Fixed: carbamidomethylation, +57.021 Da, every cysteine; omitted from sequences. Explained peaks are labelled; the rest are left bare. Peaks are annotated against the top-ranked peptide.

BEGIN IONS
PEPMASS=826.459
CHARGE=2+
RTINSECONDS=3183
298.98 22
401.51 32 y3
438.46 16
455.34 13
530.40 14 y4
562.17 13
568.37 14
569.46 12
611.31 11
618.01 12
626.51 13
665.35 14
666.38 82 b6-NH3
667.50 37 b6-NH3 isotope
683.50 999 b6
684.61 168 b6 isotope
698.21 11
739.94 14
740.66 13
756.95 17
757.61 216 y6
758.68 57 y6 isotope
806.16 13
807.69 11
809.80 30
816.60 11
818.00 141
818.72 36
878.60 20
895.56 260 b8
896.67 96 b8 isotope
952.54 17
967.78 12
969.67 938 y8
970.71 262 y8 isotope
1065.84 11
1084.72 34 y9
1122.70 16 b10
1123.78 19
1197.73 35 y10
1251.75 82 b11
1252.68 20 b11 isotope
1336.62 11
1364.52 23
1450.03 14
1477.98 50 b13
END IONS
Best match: NALRIDPDNLEILR
Posterior probability: 0.99
Formula: C71H122N22O23 | Calculated monoisotopic mass: 1650.9053 Da | Explained intensity: 86% | Cleavages seen: 7 of 13 | Order not shown by the fragments: N1-R4, P7-D8, N9-L10

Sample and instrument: Source species: Arabidopsis thaliana. Recorded for this sample: material: leaf; time: 6 weeks after germination; medium: soil, short-day; extract: Strep-Tactin XT affinity pull-down eluate. Proteins were cut into peptides with trypsin. Run on Q Exactive HF, fragmented with CID. Low-resolution MS/MS; allow 0.5 m/z on fragment masses.